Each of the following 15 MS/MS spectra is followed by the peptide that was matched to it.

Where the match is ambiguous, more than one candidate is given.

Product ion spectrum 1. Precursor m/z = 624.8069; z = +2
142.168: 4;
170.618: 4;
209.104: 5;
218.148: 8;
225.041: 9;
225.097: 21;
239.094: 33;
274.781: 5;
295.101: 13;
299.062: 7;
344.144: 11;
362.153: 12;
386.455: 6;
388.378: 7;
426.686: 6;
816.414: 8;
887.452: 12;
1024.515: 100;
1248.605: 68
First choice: SHHANSPTAGAAK
Match probability: 0.90
Calculated mass: 1247.6007 Da
Error: -1.2 ppm
Intensity explained: 72%
Bonds covered: 4 of 12
From protein: Microtubule-associated protein RP/EB family member 2 (MAPRE2, Q15555)
Peaks accounted for:
142.168: 4 "unassigned";
170.618: 4 "unassigned";
209.104: 5 "int. HA";
218.148: 8 "y2";
225.041: 9 "unassigned";
225.097: 21 "b2";
239.094: 33 "unassigned";
274.781: 5 "unassigned";
295.101: 13 "unassigned";
299.062: 7 "unassigned";
344.144: 11 "b3-H2O";
362.153: 12 "b3";
386.455: 6 "unassigned";
388.378: 7 "unassigned";
426.686: 6 "unassigned";
816.414: 8 "y9";
887.452: 12 "y10";
1024.515: 100 "y11";
1248.605: 68 "parent"

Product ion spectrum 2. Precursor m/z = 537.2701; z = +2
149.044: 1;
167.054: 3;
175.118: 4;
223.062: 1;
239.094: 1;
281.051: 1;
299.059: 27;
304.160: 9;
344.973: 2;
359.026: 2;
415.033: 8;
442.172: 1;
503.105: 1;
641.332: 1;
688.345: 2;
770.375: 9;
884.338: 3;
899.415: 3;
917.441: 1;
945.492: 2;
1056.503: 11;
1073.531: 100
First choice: RQQEVEER
Match probability: 0.90
Calculated mass: 1072.5261 Da
Error: -0.5 ppm
Intensity explained: 65%
Bonds covered: 3 of 7
From protein: Probable ATP-dependent RNA helicase DDX23 (DDX23, Q9BUQ8)
Peaks accounted for:
149.044: 1 "unassigned";
167.054: 3 "unassigned";
175.118: 4 "y1";
223.062: 1 "unassigned";
239.094: 1 "unassigned";
281.051: 1 "unassigned";
299.059: 27 "unassigned";
304.160: 9 "y2";
344.973: 2 "unassigned";
359.026: 2 "unassigned";
415.033: 8 "unassigned";
442.172: 1 "unassigned";
503.105: 1 "unassigned";
641.332: 1 "b5";
688.345: 2 "unassigned";
770.375: 9 "b6";
884.338: 3 "unassigned";
899.415: 3 "b7";
917.441: 1 "unassigned";
945.492: 2 "unassigned";
1056.503: 11 "unassigned";
1073.531: 100 "parent"

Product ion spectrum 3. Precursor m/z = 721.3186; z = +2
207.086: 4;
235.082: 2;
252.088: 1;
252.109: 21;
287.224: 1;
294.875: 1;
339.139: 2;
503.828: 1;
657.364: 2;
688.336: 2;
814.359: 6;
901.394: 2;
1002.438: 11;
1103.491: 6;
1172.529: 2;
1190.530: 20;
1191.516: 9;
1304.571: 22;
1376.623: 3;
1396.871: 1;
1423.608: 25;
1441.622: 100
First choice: HNSTTSSTSSGGYR
Match probability: 0.90
Calculated mass: 1440.6229 Da
Error: -0.2 ppm
Intensity explained: 79%
Bonds covered: 6 of 13
From protein: Abl interactor 1 (ABI1, Q8IZP0)
Peaks accounted for:
207.086: 4 "unassigned";
235.082: 2 "b2-NH3";
252.088: 1 "unassigned";
252.109: 21 "b2";
287.224: 1 "unassigned";
294.875: 1 "unassigned";
339.139: 2 "b3";
503.828: 1 "unassigned";
657.364: 2 "unassigned";
688.336: 2 "unassigned";
814.359: 6 "y8";
901.394: 2 "y9";
1002.438: 11 "y10";
1103.491: 6 "y11";
1172.529: 2 "y12-H2O";
1190.530: 20 "y12";
1191.516: 9 "unassigned";
1304.571: 22 "y13";
1376.623: 3 "unassigned";
1396.871: 1 "unassigned";
1423.608: 25 "unassigned";
1441.622: 100 "parent"

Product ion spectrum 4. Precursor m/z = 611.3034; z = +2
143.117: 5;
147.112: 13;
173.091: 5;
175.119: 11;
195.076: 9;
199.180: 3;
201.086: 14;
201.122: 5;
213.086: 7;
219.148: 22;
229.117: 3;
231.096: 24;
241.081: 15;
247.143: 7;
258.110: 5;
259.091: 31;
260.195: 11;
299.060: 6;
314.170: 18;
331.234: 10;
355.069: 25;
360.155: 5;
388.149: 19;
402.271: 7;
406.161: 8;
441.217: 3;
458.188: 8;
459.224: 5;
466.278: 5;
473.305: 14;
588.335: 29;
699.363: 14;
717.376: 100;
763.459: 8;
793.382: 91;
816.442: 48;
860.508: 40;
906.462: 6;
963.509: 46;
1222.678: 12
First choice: EEFVEDAAALK
Match probability: 0.99
Calculated mass: 1220.5925 Da
Error: -0.2 ppm
Intensity explained: 60%
Bonds covered: 9 of 10
From protein: Protein unc-45 homolog A (UNC45A, Q9H3U1)
Peaks accounted for:
143.117: 5 "unassigned";
147.112: 13 "y1";
173.091: 5 "unassigned";
175.119: 11 "unassigned";
195.076: 9 "unassigned";
199.180: 3 "unassigned";
201.086: 14 "unassigned";
201.122: 5 "int. VE-CO";
213.086: 7 "unassigned";
219.148: 22 "int. FV-CO";
229.117: 3 "int. VE";
231.096: 24 "a2";
241.081: 15 "b2-H2O";
247.143: 7 "int. FV";
258.110: 5 "int. DAA";
259.091: 31 "b2";
260.195: 11 "y2";
299.060: 6 "unassigned";
314.170: 18 "unassigned";
331.234: 10 "y3";
355.069: 25 "unassigned";
360.155: 5 "unassigned";
388.149: 19 "b3-H2O";
402.271: 7 "y4";
406.161: 8 "b3";
441.217: 3 "unassigned";
458.188: 8 "unassigned";
459.224: 5 "unassigned";
466.278: 5 "unassigned";
473.305: 14 "y5";
588.335: 29 "y6";
699.363: 14 "y7-H2O";
717.376: 100 "y7";
763.459: 8 "unassigned";
793.382: 91 "unassigned";
816.442: 48 "y8";
860.508: 40 "unassigned";
906.462: 6 "unassigned";
963.509: 46 "y9";
1222.678: 12 "unassigned"

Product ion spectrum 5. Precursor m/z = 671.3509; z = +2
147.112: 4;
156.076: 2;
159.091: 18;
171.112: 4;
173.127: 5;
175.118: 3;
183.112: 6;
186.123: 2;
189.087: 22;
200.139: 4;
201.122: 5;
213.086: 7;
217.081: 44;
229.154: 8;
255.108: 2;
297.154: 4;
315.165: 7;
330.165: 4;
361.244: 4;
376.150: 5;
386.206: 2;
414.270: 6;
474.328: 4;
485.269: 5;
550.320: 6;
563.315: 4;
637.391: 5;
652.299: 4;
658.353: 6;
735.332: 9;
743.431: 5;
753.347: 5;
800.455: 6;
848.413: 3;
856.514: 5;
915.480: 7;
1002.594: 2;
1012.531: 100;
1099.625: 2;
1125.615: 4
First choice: SELPDYYLTIK
Match probability: 0.99
Calculated mass: 1340.6864 Da
Error: +0.6 ppm
Intensity explained: 66%
Bonds covered: 8 of 10
From protein: Protein polybromo-1 (PBRM1, Q86U86)
Peaks accounted for:
147.112: 4 "y1";
156.076: 2 "unassigned";
159.091: 18 "unassigned";
171.112: 4 "unassigned";
173.127: 5 "unassigned";
175.118: 3 "unassigned";
183.112: 6 "unassigned";
186.123: 2 "unassigned";
189.087: 22 "a2";
200.139: 4 "unassigned";
201.122: 5 "unassigned";
213.086: 7 "int. PD";
217.081: 44 "b2";
229.154: 8 "unassigned";
255.108: 2 "unassigned";
297.154: 4 "unassigned";
315.165: 7 "unassigned";
330.165: 4 "b3";
361.244: 4 "y3";
376.150: 5 "int. PDY";
386.206: 2 "unassigned";
414.270: 6 "unassigned";
474.328: 4 "y4";
485.269: 5 "unassigned";
550.320: 6 "unassigned";
563.315: 4 "y9++";
637.391: 5 "y5";
652.299: 4 "int. PDYYL";
658.353: 6 "unassigned";
735.332: 9 "unassigned";
743.431: 5 "unassigned";
753.347: 5 "int. PDYYLT";
800.455: 6 "y6";
848.413: 3 "unassigned";
856.514: 5 "unassigned";
915.480: 7 "y7";
1002.594: 2 "unassigned";
1012.531: 100 "y8";
1099.625: 2 "unassigned";
1125.615: 4 "y9"

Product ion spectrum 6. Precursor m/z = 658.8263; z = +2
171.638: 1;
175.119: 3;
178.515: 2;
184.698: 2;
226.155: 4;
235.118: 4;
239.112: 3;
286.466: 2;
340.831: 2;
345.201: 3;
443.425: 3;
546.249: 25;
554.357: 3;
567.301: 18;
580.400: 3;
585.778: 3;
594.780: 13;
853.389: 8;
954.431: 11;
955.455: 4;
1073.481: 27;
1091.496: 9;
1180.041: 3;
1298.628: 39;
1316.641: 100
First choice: KPHTNGDAPSHR
Match probability: 0.99
Calculated mass: 1315.6381 Da
Error: -0.1 ppm
Intensity explained: 78%
Bonds covered: 6 of 11
From protein: TBC1 domain family member 15 (TBC1D15, Q8TC07)
Peaks accounted for:
171.638: 1 "unassigned";
175.119: 3 "y1";
178.515: 2 "unassigned";
184.698: 2 "unassigned";
226.155: 4 "b2";
235.118: 4 "int. PH";
239.112: 3 "int. HT";
286.466: 2 "unassigned";
340.831: 2 "unassigned";
345.201: 3 "b3-H2O";
443.425: 3 "unassigned";
546.249: 25 "y10++";
554.357: 3 "unassigned";
567.301: 18 "y5";
580.400: 3 "unassigned";
585.778: 3 "y11-H2O++";
594.780: 13 "y11++";
853.389: 8 "y8";
954.431: 11 "y9";
955.455: 4 "unassigned";
1073.481: 27 "y10-H2O";
1091.496: 9 "y10";
1180.041: 3 "unassigned";
1298.628: 39 "unassigned";
1316.641: 100 "parent"

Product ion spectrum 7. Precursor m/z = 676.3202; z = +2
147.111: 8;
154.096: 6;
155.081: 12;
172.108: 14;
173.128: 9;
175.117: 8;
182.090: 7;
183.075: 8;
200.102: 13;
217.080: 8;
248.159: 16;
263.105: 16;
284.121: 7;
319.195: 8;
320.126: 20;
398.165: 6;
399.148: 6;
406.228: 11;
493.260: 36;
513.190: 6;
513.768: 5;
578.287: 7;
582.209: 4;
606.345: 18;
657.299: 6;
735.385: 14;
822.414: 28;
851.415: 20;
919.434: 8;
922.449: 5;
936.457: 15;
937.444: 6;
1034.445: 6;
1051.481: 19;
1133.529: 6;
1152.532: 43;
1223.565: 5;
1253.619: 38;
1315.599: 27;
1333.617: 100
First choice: QATDNSEISSATK
Match probability: 0.99
Calculated mass: 1350.6263 Da
Error: -0.3 ppm
Intensity explained: 51%
Bonds covered: 12 of 12
From protein: Transcriptional regulator ATRX (ATRX, P46100)
Peaks accounted for:
147.111: 8 "y1";
154.096: 6 "unassigned";
155.081: 12 "unassigned";
172.108: 14 "a2";
173.128: 9 "unassigned";
175.117: 8 "unassigned";
182.090: 7 "b2-H2O";
183.075: 8 "b2-NH3";
200.102: 13 "b2";
217.080: 8 "int. TD";
248.159: 16 "y2";
263.105: 16 "unassigned";
284.121: 7 "b3-NH3";
319.195: 8 "y3";
320.126: 20 "unassigned";
398.165: 6 "b4-H2O";
399.148: 6 "b4-NH3";
406.228: 11 "y4";
493.260: 36 "y5";
513.190: 6 "b5-NH3";
513.768: 5 "unassigned";
578.287: 7 "unassigned";
582.209: 4 "unassigned";
606.345: 18 "y6";
657.299: 6 "unassigned";
735.385: 14 "y7";
822.414: 28 "y8";
851.415: 20 "unassigned";
919.434: 8 "y9-NH3";
922.449: 5 "unassigned";
936.457: 15 "y9";
937.444: 6 "unassigned";
1034.445: 6 "y10-NH3";
1051.481: 19 "y10";
1133.529: 6 "unassigned";
1152.532: 43 "y11";
1223.565: 5 "y12";
1253.619: 38 "unassigned";
1315.599: 27 "unassigned";
1333.617: 100 "unassigned"

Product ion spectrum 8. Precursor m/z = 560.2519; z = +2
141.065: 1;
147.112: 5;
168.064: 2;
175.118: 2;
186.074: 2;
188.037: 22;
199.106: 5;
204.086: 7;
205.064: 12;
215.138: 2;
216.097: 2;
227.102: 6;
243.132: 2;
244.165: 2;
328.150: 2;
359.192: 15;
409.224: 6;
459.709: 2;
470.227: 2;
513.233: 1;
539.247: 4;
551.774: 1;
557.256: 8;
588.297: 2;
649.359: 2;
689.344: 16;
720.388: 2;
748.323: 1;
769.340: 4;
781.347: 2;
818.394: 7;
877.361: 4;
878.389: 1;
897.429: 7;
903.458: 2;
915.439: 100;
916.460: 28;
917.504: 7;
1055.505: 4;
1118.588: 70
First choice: GM[+15.9949]PETTQPDK
Match probability: 0.99
Calculated mass: 1118.4914 Da
Error: -1.9 ppm
Intensity explained: 50%
Bonds covered: 6 of 9
From protein: BAG family molecular chaperone regulator 3 (BAG3, O95817)
Peaks accounted for:
141.065: 1 "b2-CH4SO";
147.112: 5 "y1";
168.064: 2 "unassigned";
175.118: 2 "unassigned";
186.074: 2 "unassigned";
188.037: 22 "unassigned";
199.106: 5 "int. PE-CO";
204.086: 7 "unassigned";
205.064: 12 "b2";
215.138: 2 "unassigned";
216.097: 2 "unassigned";
227.102: 6 "int. PE";
243.132: 2 "unassigned";
244.165: 2 "unassigned";
328.150: 2 "int. PET";
359.192: 15 "y3";
409.224: 6 "unassigned";
459.709: 2 "unassigned";
470.227: 2 "y4-NH3";
513.233: 1 "unassigned";
539.247: 4 "unassigned";
551.774: 1 "unassigned";
557.256: 8 "int. PETTQ";
588.297: 2 "y5";
649.359: 2 "unassigned";
689.344: 16 "y6";
720.388: 2 "unassigned";
748.323: 1 "unassigned";
769.340: 4 "unassigned";
781.347: 2 "unassigned";
818.394: 7 "y7";
877.361: 4 "unassigned";
878.389: 1 "unassigned";
897.429: 7 "y8-H2O";
903.458: 2 "unassigned";
915.439: 100 "y8";
916.460: 28 "unassigned";
917.504: 7 "unassigned";
1055.505: 4 "unassigned";
1118.588: 70 "unassigned"

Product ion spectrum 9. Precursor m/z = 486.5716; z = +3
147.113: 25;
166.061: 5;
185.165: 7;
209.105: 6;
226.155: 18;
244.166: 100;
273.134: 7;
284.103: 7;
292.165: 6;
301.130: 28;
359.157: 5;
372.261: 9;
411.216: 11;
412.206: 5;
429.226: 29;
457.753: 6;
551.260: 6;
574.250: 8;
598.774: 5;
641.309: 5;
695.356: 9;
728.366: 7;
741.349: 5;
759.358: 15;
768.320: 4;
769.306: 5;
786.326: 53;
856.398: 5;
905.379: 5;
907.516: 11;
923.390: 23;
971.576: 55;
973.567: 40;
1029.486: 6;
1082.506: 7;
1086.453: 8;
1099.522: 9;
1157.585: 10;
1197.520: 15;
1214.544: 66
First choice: KYHPDTNKDDPK
Match probability: 0.99
Calculated mass: 1456.6947 Da
Error: -1.2 ppm
Intensity explained: 52%
Bonds covered: 7 of 11
From protein: DnaJ homolog subfamily A member 3, mitochondrial (DNAJA3, Q96EY1)
Peaks accounted for:
147.113: 25 "y1";
166.061: 5 "unassigned";
185.165: 7 "unassigned";
209.105: 6 "unassigned";
226.155: 18 "y2-H2O";
244.166: 100 "y2";
273.134: 7 "int. YH-CO";
284.103: 7 "unassigned";
292.165: 6 "b2";
301.130: 28 "int. YH";
359.157: 5 "int. KDD";
372.261: 9 "unassigned";
411.216: 11 "b3-H2O";
412.206: 5 "unassigned";
429.226: 29 "b3";
457.753: 6 "unassigned";
551.260: 6 "unassigned";
574.250: 8 "unassigned";
598.774: 5 "b10-H2O++";
641.309: 5 "b5";
695.356: 9 "unassigned";
728.366: 7 "unassigned";
741.349: 5 "unassigned";
759.358: 15 "unassigned";
768.320: 4 "unassigned";
769.306: 5 "unassigned";
786.326: 53 "unassigned";
856.398: 5 "b7";
905.379: 5 "unassigned";
907.516: 11 "unassigned";
923.390: 23 "unassigned";
971.576: 55 "unassigned";
973.567: 40 "unassigned";
1029.486: 6 "y9";
1082.506: 7 "unassigned";
1086.453: 8 "unassigned";
1099.522: 9 "b9";
1157.585: 10 "unassigned";
1197.520: 15 "b10-NH3";
1214.544: 66 "b10"

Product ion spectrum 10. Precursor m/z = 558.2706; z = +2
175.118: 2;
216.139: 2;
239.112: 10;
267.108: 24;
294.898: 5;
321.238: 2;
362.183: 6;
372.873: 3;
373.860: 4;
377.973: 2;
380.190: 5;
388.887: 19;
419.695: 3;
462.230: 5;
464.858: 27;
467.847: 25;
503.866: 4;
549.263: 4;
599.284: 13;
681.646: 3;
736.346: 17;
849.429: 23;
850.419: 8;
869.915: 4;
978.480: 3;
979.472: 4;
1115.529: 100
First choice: HEIHHTGER
Match probability: 0.99
Calculated mass: 1114.5268 Da
Error: -0.1 ppm
Intensity explained: 65%
Bonds covered: 6 of 8
From protein: Transcriptional regulator Kaiso (ZBTB33, Q86T24)
Peaks accounted for:
175.118: 2 "y1";
216.139: 2 "unassigned";
239.112: 10 "a2";
267.108: 24 "b2";
294.898: 5 "unassigned";
321.238: 2 "unassigned";
362.183: 6 "b3-H2O";
372.873: 3 "unassigned";
373.860: 4 "unassigned";
377.973: 2 "unassigned";
380.190: 5 "b3";
388.887: 19 "unassigned";
419.695: 3 "unassigned";
462.230: 5 "y4";
464.858: 27 "unassigned";
467.847: 25 "unassigned";
503.866: 4 "unassigned";
549.263: 4 "parent-H2O++";
599.284: 13 "y5";
681.646: 3 "unassigned";
736.346: 17 "y6";
849.429: 23 "y7";
850.419: 8 "unassigned";
869.915: 4 "unassigned";
978.480: 3 "y8";
979.472: 4 "unassigned";
1115.529: 100 "parent"

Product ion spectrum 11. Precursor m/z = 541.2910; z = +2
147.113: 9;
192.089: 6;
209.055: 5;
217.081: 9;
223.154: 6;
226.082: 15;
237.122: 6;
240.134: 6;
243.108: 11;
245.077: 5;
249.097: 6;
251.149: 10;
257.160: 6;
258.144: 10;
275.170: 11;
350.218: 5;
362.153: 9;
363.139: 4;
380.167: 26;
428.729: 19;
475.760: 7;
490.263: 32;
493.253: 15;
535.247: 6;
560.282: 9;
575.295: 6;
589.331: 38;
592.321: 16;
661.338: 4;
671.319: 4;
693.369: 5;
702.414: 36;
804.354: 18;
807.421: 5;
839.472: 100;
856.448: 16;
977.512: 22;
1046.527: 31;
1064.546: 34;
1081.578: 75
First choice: NQHLVSQQK
Match probability: 0.99
Calculated mass: 1080.5676 Da
Error: -0.1 ppm
Intensity explained: 70%
Bonds covered: 6 of 8
From protein: Nucleoprotein TPR (TPR, P12270)
Peaks accounted for:
147.113: 9 "y1";
192.089: 6 "unassigned";
209.055: 5 "unassigned";
217.081: 9 "unassigned";
223.154: 6 "int. HL-CO";
226.082: 15 "b2-NH3";
237.122: 6 "y4-NH3++";
240.134: 6 "unassigned";
243.108: 11 "b2";
245.077: 5 "unassigned";
249.097: 6 "unassigned";
251.149: 10 "int. HL";
257.160: 6 "y2-H2O";
258.144: 10 "y2-NH3";
275.170: 11 "y2";
350.218: 5 "int. HLV";
362.153: 9 "b3-H2O";
363.139: 4 "b3-NH3";
380.167: 26 "b3";
428.729: 19 "unassigned";
475.760: 7 "y8-NH3++";
490.263: 32 "y4";
493.253: 15 "b4";
535.247: 6 "unassigned";
560.282: 9 "unassigned";
575.295: 6 "b5-NH3";
589.331: 38 "y5";
592.321: 16 "b5";
661.338: 4 "b6-H2O";
671.319: 4 "unassigned";
693.369: 5 "unassigned";
702.414: 36 "y6";
804.354: 18 "unassigned";
807.421: 5 "b7";
839.472: 100 "y7";
856.448: 16 "unassigned";
977.512: 22 "unassigned";
1046.527: 31 "unassigned";
1064.546: 34 "unassigned";
1081.578: 75 "parent"

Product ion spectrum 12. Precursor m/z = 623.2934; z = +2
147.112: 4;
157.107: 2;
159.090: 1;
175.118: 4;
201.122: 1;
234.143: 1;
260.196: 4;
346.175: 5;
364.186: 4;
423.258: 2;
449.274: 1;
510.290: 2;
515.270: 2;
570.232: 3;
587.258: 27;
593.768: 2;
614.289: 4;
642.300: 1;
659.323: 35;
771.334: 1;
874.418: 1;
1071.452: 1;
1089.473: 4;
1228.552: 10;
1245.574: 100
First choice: RPMSDPSWNR
Match probability: 0.90
Calculated mass: 1244.5720 Da
Error: +0.2 ppm
Intensity explained: 82%
Bonds covered: 4 of 9
From protein: GTPase-activating protein and VPS9 domain-containing protein 1 (GAPVD1, Q14C86)
Peaks accounted for:
147.112: 4 "unassigned";
157.107: 2 "y1-H2O";
159.090: 1 "Imm-W";
175.118: 4 "y1";
201.122: 1 "unassigned";
234.143: 1 "unassigned";
260.196: 4 "unassigned";
346.175: 5 "unassigned";
364.186: 4 "unassigned";
423.258: 2 "unassigned";
449.274: 1 "unassigned";
510.290: 2 "unassigned";
515.270: 2 "unassigned";
570.232: 3 "b5-NH3";
587.258: 27 "b5";
593.768: 2 "unassigned";
614.289: 4 "parent-H2O++";
642.300: 1 "y5-NH3";
659.323: 35 "y5";
771.334: 1 "b7";
874.418: 1 "unassigned";
1071.452: 1 "unassigned";
1089.473: 4 "y9";
1228.552: 10 "unassigned";
1245.574: 100 "parent"

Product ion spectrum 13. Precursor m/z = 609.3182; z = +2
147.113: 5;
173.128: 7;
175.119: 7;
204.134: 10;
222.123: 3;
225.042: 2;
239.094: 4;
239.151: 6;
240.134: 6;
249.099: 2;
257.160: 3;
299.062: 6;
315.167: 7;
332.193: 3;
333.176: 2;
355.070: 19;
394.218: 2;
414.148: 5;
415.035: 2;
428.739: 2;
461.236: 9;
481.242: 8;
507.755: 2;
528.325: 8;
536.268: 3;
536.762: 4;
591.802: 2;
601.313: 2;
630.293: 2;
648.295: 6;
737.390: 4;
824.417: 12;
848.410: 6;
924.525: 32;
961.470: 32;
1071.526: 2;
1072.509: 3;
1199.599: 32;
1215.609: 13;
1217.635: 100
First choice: KQHSYIEQGK
Match probability: 0.99
Calculated mass: 1216.6200 Da
Error: +1.5 ppm
Intensity explained: 57%
Bonds covered: 7 of 9
From protein: Transcriptional repressor CTCF (CTCF, P49711)
Peaks accounted for:
147.113: 5 "y1";
173.128: 7 "unassigned";
175.119: 7 "unassigned";
204.134: 10 "y2";
222.123: 3 "unassigned";
225.042: 2 "unassigned";
239.094: 4 "unassigned";
239.151: 6 "b2-H2O";
240.134: 6 "b2-NH3";
249.099: 2 "unassigned";
257.160: 3 "b2";
299.062: 6 "unassigned";
315.167: 7 "y3-NH3";
332.193: 3 "y3";
333.176: 2 "unassigned";
355.070: 19 "unassigned";
394.218: 2 "b3";
414.148: 5 "unassigned";
415.035: 2 "unassigned";
428.739: 2 "unassigned";
461.236: 9 "y4";
481.242: 8 "y8++";
507.755: 2 "b8++";
528.325: 8 "unassigned";
536.268: 3 "b9++";
536.762: 4 "y9-NH3++";
591.802: 2 "unassigned";
601.313: 2 "unassigned";
630.293: 2 "unassigned";
648.295: 6 "unassigned";
737.390: 4 "y6";
824.417: 12 "y7";
848.410: 6 "unassigned";
924.525: 32 "unassigned";
961.470: 32 "y8";
1071.526: 2 "b9";
1072.509: 3 "y9-NH3";
1199.599: 32 "unassigned";
1215.609: 13 "unassigned";
1217.635: 100 "parent"

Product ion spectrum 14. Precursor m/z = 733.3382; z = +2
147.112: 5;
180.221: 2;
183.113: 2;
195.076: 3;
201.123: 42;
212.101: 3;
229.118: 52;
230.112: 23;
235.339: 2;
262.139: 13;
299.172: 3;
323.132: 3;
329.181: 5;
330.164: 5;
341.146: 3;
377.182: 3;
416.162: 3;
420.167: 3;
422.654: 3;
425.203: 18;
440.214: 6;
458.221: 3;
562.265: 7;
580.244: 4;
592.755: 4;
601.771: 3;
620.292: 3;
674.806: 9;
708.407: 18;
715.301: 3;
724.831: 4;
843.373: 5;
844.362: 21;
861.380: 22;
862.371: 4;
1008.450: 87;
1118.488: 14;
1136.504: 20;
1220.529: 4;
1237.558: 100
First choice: VETQFQNGHYDK
Match probability: 0.99
Calculated mass: 1464.6634 Da
Error: -1.0 ppm
Intensity explained: 87%
Bonds covered: 8 of 11
From protein: Acetyl-CoA carboxylase 1 (ACACA, Q13085)
Peaks accounted for:
147.112: 5 "y1";
180.221: 2 "unassigned";
183.113: 2 "unassigned";
195.076: 3 "unassigned";
201.123: 42 "a2";
212.101: 3 "int. TQ-H2O";
229.118: 52 "b2";
230.112: 23 "int. TQ";
235.339: 2 "unassigned";
262.139: 13 "y2";
299.172: 3 "unassigned";
323.132: 3 "unassigned";
329.181: 5 "unassigned";
330.164: 5 "b3";
341.146: 3 "unassigned";
377.182: 3 "int. TQF";
416.162: 3 "unassigned";
420.167: 3 "unassigned";
422.654: 3 "unassigned";
425.203: 18 "y3";
440.214: 6 "b4-H2O";
458.221: 3 "b4";
562.265: 7 "y4";
580.244: 4 "unassigned";
592.755: 4 "unassigned";
601.771: 3 "unassigned";
620.292: 3 "unassigned";
674.806: 9 "y11-H2O++";
708.407: 18 "unassigned";
715.301: 3 "unassigned";
724.831: 4 "parent-NH3++";
843.373: 5 "y7-H2O";
844.362: 21 "y7-NH3";
861.380: 22 "y7";
862.371: 4 "unassigned";
1008.450: 87 "y8";
1118.488: 14 "y9-H2O";
1136.504: 20 "y9";
1220.529: 4 "y10-NH3";
1237.558: 100 "y10"

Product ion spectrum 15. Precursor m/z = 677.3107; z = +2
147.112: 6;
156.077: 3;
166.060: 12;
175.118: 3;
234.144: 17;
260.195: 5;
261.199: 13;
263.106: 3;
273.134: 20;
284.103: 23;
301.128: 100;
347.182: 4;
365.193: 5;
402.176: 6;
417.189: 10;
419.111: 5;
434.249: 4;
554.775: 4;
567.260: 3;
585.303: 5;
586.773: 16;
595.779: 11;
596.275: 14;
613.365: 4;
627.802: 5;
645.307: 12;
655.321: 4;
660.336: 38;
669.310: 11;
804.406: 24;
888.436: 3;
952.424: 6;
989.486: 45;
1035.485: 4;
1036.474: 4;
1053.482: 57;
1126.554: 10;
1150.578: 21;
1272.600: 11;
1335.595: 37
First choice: YHTESLQNM[+15.9949]SK
Match probability: 0.99
Calculated mass: 1352.6031 Da
Error: +2.8 ppm
Intensity explained: 50%
Bonds covered: 5 of 10
From protein: Protein HEXIM1 (HEXIM1, O94992)
Peaks accounted for:
147.112: 6 "y1";
156.077: 3 "unassigned";
166.060: 12 "unassigned";
175.118: 3 "unassigned";
234.144: 17 "y2";
260.195: 5 "unassigned";
261.199: 13 "unassigned";
263.106: 3 "unassigned";
273.134: 20 "a2";
284.103: 23 "unassigned";
301.128: 100 "b2";
347.182: 4 "unassigned";
365.193: 5 "unassigned";
402.176: 6 "b3";
417.189: 10 "unassigned";
419.111: 5 "unassigned";
434.249: 4 "unassigned";
554.775: 4 "unassigned";
567.260: 3 "unassigned";
585.303: 5 "unassigned";
586.773: 16 "y10-H2O++";
595.779: 11 "y10++";
596.275: 14 "unassigned";
613.365: 4 "unassigned";
627.802: 5 "unassigned";
645.307: 12 "parent-CH4SO++";
655.321: 4 "unassigned";
660.336: 38 "unassigned";
669.310: 11 "unassigned";
804.406: 24 "unassigned";
888.436: 3 "y8-CH4SO";
952.424: 6 "unassigned";
989.486: 45 "y9-CH4SO";
1035.485: 4 "y9-H2O";
1036.474: 4 "unassigned";
1053.482: 57 "y9";
1126.554: 10 "unassigned";
1150.578: 21 "unassigned";
1272.600: 11 "unassigned";
1335.595: 37 "unassigned"

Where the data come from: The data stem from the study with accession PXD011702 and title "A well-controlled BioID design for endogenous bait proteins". Organism of origin: Homo sapiens. The study develops a BioID proximity-labelling design for endogenous p53 in which a T2A-BirA* module is knocked into the TP53 locus and a base editor converts T2A cleavage into a p53-BirA* fusion, giving isogenic control and bait populations. Endogenous-design samples are compared with forced overexpression of p53-BirA* and parental controls by label-free quantification after doxorubicin treatment, in biological triplicate. The sample was digested using trypsin. The spectra were recorded on Q Exactive. Multiply charged fragments may be listed at their singly charged m/z, since the data were charge-deconvoluted.